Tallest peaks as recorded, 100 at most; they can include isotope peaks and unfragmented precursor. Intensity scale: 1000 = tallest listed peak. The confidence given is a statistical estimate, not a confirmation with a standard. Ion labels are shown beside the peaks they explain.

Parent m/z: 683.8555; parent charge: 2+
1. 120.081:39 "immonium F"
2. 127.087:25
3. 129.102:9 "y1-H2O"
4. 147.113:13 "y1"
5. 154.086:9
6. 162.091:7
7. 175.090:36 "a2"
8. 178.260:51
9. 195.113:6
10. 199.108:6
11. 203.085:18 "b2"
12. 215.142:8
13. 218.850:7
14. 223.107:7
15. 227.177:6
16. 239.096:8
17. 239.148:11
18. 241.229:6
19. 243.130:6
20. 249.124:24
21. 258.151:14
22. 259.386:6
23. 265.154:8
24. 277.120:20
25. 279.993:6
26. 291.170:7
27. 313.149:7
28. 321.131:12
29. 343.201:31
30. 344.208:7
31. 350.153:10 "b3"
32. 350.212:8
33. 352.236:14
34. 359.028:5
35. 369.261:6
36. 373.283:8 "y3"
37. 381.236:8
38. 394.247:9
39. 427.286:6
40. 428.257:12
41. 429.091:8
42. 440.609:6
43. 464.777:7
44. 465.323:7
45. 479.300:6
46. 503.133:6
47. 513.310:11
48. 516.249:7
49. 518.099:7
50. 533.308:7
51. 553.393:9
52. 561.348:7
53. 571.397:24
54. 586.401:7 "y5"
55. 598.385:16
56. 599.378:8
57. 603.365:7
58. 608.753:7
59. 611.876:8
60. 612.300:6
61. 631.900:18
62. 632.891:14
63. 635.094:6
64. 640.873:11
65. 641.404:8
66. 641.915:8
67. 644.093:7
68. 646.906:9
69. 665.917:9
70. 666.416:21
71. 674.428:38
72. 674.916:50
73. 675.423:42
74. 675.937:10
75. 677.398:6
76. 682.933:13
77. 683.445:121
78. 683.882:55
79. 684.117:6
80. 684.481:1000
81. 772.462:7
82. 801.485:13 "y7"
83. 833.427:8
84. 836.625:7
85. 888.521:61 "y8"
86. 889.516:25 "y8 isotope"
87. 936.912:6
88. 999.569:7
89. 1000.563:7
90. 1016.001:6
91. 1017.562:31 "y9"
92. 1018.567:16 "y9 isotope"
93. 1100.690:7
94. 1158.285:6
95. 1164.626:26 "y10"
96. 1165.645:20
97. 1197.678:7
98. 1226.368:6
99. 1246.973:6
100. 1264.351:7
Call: AMFESSQNVLLK
Assignment confidence: very strong
Next best: n/a
Mods: none; Calculated monoisotopic mass: 1365.6962 Da; Mass error: +0.2 ppm; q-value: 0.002; Protein match: Exportin-4 (XPO4, Q9C0E2); Location: 249-260; Species: Homo sapiens; Neutral mass: 1365.696 Da; Order taken from the database: A1-M2, S6-Q7, N8-V9

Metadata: Derived from Homo sapiens. No protease step here; the peptides were measured undigested. Frag. method: HCD.